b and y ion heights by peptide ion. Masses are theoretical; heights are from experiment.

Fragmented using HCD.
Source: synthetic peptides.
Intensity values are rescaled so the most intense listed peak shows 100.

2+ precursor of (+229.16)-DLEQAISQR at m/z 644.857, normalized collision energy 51
* m=175.1190;h=58 <y1>
* m=303.1775;h=7 <y2>
* m=345.1971;h=100 <b1>
* m=390.2096;h=9 <y3>
* m=458.2812;h=50 <b2>
* m=503.2936;h=4 <y4>
* m=574.3307;h=4 <y5>
* m=587.3238;h=95 <b3>
* m=702.3893;h=5 <y6>
* m=715.3824;h=57 <b4>
* m=786.4195;h=12 <b5>
* m=831.4319;h=2 <y7>
* m=944.5160;h=6 <y8>

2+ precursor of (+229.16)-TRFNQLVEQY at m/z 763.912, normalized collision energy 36
* m=182.0812;h=28 <y1>
* m=310.1397;h=8 <y2>
* m=331.2179;h=4 <b1>
* m=438.7481;h=74 <b5^2+>
* m=487.3190;h=5 <b2>
* m=495.2901;h=100 <b6^2+>
* m=544.8243;h=61 <b7^2+>
* m=609.3456;h=72 <b8^2+>
* m=634.3874;h=3 <b3>
* m=673.3749;h=22 <b9^2+>
* m=748.4304;h=17 <b4>
* m=876.4889;h=41 <b5>
* m=989.5730;h=44 <b6>
* m=1088.6414;h=24 <b7>
* m=1196.6058;h=3 <y9>
* m=1217.6840;h=27 <b8>

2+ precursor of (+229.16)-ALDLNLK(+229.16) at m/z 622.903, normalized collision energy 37
* m=301.2073;h=51 <b1>
* m=376.2757;h=44 <y1>
* m=414.2914;h=22 <b2>
* m=489.3598;h=23 <y2>
* m=529.3184;h=100 <b3>
* m=603.4027;h=26 <y3>
* m=642.4024;h=20 <b4>
* m=716.4868;h=48 <y4>
* m=756.4453;h=38 <b5>
* m=831.5137;h=20 <y5>
* m=869.5294;h=15 <b6>
* m=944.5978;h=18 <y6>

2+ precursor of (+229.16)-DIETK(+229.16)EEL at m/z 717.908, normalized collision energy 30
* m=345.1971;h=52 <b1>
* m=458.2812;h=22 <b2>
* m=523.3184;h=30 <b5^2+>
* m=587.3238;h=30 <b3>
* m=587.8396;h=56 <b6^2+>
* m=652.3609;h=100 <b7^2+>
* m=688.3715;h=8 <b4>
* m=747.4450;h=11 <y4>
* m=848.4927;h=23 <y5>
* m=977.5353;h=21 <y6>
* m=1090.6193;h=20 <y7>

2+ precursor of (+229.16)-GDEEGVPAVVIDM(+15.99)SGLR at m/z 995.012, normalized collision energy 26
* m=402.2186;h=30 <b2>
* m=531.2612;h=20 <b3>
* m=579.2919;h=60 <y5>
* m=660.3038;h=30 <b4>
* m=717.3253;h=10 <b5>
* m=816.3937;h=100 <b6>
* m=906.4713;h=10 <y8>
* m=1083.5520;h=10 <b9>
* m=1173.6296;h=50 <y11>
* m=1410.7314;h=20 <b12>

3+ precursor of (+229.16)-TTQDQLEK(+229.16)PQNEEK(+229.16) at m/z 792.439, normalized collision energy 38
* m=331.2179;h=26 <b1>
* m=376.2757;h=44 <y1>
* m=432.2656;h=14 <b2>
* m=505.3183;h=24 <y2>
* m=560.3242;h=9 <b3>
* m=634.3609;h=15 <y3>
* m=665.8902;h=25 <y7^2+>
* m=675.3511;h=67 <b4>
* m=701.9008;h=49 <b8^2+>
* m=730.4115;h=13 <y8^2+>
* m=748.4039;h=18 <y4>
* m=803.4097;h=28 <b5>
* m=850.9828;h=21 <y10^2+>
* m=871.4779;h=9 <b11^2+>
* m=908.4963;h=8 <y11^2+>
* m=916.4937;h=18 <b6>
* m=972.5256;h=13 <y12^2+>
* m=973.5152;h=100 <y6>
* m=1045.5364;h=26 <b7>

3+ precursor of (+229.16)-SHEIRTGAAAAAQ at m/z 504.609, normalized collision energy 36
* m=147.0764;h=100 <y1>
* m=218.1135;h=30 <y2>
* m=289.1506;h=1 <y3>
* m=317.2022;h=4 <b1>
* m=426.7481;h=2 <b5^2+>
* m=454.2611;h=2 <b2>
* m=541.3012;h=8 <b8^2+>
* m=576.8198;h=40 <b9^2+>
* m=583.3038;h=7 <b3>
* m=612.3383;h=96 <b10^2+>
* m=647.8569;h=82 <b11^2+>
* m=683.3754;h=19 <b12^2+>
* m=1223.6694;h=1 <b10>

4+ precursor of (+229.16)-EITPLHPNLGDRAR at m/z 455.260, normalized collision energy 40
* m=175.1190;h=21 <y1>
* m=201.6322;h=14 <y3^2+>
* m=246.1561;h=15 <y2>
* m=287.6564;h=2 <y5^2+>
* m=300.1666;h=1 <y8^3+>
* m=344.1985;h=8 <y6^2+>
* m=345.8529;h=2 <y9^3+>
* m=359.2128;h=82 <b1>
* m=401.2199;h=17 <y7^2+>
* m=402.2572;h=14 <y3>
* m=449.7463;h=100 <y8^2+>
* m=472.2969;h=69 <b2>
* m=517.2841;h=1 <y4>
* m=518.2758;h=7 <y9^2+>
* m=573.3445;h=100 <b3>
* m=574.8178;h=2 <y10^2+>
* m=623.3442;h=2 <y11^2+>
* m=687.3896;h=3 <y6>
* m=783.4814;h=21 <b5>
* m=801.4326;h=5 <y7>
* m=898.4854;h=7 <y8>

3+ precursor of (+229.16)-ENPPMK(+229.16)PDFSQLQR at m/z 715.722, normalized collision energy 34
* m=175.1190;h=40 <y1>
* m=303.1775;h=3 <y2>
* m=359.2128;h=41 <b1>
* m=416.2616;h=3 <y3>
* m=473.2557;h=79 <b2>
* m=544.3202;h=4 <y4>
* m=570.3085;h=12 <b3>
* m=578.3334;h=85 <b6^2+>
* m=631.3522;h=5 <y5>
* m=674.3828;h=11 <y9^2+>
* m=684.3733;h=100 <b8^2+>
* m=757.9075;h=4 <b9^2+>
* m=778.4206;h=86 <y6>
* m=788.4294;h=22 <y11^2+>
* m=798.4017;h=11 <b5>
* m=801.4235;h=16 <b10^2+>
* m=836.9557;h=99 <y12^2+>
* m=865.4528;h=40 <b11^2+>
* m=893.4476;h=4 <y7>
* m=893.9772;h=27 <y13^2+>
* m=921.9949;h=14 <b12^2+>
* m=986.0242;h=34 <b13^2+>
* m=990.5003;h=56 <y8>

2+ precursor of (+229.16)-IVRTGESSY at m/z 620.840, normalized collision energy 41
* m=182.0812;h=100 <y1>
* m=269.1132;h=54 <y2>
* m=343.2543;h=91 <b1>
* m=350.2394;h=3 <b4^2+>
* m=356.1452;h=8 <y3>
* m=378.7501;h=8 <b5^2+>
* m=442.3227;h=73 <b2>
* m=443.2714;h=45 <b6^2+>
* m=486.7874;h=18 <b7^2+>
* m=530.3034;h=32 <b8^2+>
* m=598.4238;h=3 <b3>
* m=643.2570;h=5 <y6>
* m=756.4929;h=3 <b5>
* m=799.3581;h=12 <y7>
* m=885.5355;h=10 <b6>
* m=898.4265;h=36 <y8>
* m=972.5676;h=3 <b7>
* m=1059.5996;h=2 <b8>

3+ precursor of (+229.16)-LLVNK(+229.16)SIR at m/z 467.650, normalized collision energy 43
* m=175.1190;h=100 <y1>
* m=288.2030;h=8 <y2>
* m=343.2543;h=52 <b1>
* m=366.7501;h=2 <y4^2+>
* m=375.2350;h=7 <y3>
* m=423.7716;h=3 <y5^2+>
* m=456.3383;h=46 <b2>
* m=473.3058;h=8 <y6^2+>
* m=513.8574;h=19 <b5^2+>
* m=529.8478;h=12 <y7^2+>
* m=555.4067;h=16 <b3>
* m=557.3734;h=13 <b6^2+>
* m=669.4497;h=5 <b4>
* m=846.5359;h=3 <y5>
* m=945.6043;h=3 <y6>
* m=1058.6884;h=2 <y7>

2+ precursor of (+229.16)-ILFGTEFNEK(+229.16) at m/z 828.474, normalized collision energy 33
* m=343.2543;h=100 <b1>
* m=376.2757;h=42 <y1>
* m=456.3383;h=74 <b2>
* m=505.3183;h=12 <y2>
* m=600.8085;h=1 <y8^2+>
* m=603.4067;h=38 <b3>
* m=619.3613;h=17 <y3>
* m=657.3506;h=1 <y9^2+>
* m=660.4282;h=12 <b4>
* m=761.4759;h=10 <b5>
* m=766.4297;h=23 <y4>
* m=890.5185;h=15 <b6>
* m=895.4723;h=13 <y5>
* m=996.5200;h=9 <y6>
* m=1037.5869;h=6 <b7>
* m=1053.5414;h=34 <y7>
* m=1151.6299;h=5 <b8>
* m=1200.6099;h=31 <y8>
* m=1280.6724;h=8 <b9>
* m=1313.6938;h=31 <y9>

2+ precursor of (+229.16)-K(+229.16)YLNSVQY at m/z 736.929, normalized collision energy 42
* m=182.0812;h=12 <y1>
* m=310.1397;h=3 <y2>
* m=489.3128;h=100 <b4^2+>
* m=532.8289;h=70 <b5^2+>
* m=582.3631;h=11 <b6^2+>
* m=587.4281;h=20 <b1>
* m=646.3923;h=4 <b7^2+>
* m=750.4915;h=11 <b2>
* m=863.5755;h=6 <b3>
* m=977.6184;h=16 <b4>
* m=1064.6505;h=8 <b5>
* m=1163.7189;h=1 <b6>

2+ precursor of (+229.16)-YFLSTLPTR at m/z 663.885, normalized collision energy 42
* m=175.1190;h=100 <y1>
* m=276.1666;h=6 <y2>
* m=373.2194;h=51 <y3>
* m=393.2336;h=87 <b1>
* m=394.2372;h=13 <y7^2+>
* m=486.3035;h=19 <y4>
* m=540.3019;h=80 <b2>
* m=587.3511;h=11 <y5>
* m=653.3860;h=42 <b3>
* m=674.3832;h=22 <y6>
* m=740.4180;h=48 <b4>
* m=787.4672;h=20 <y7>
* m=841.4657;h=41 <b5>
* m=934.5356;h=28 <y8>
* m=954.5498;h=7 <b6>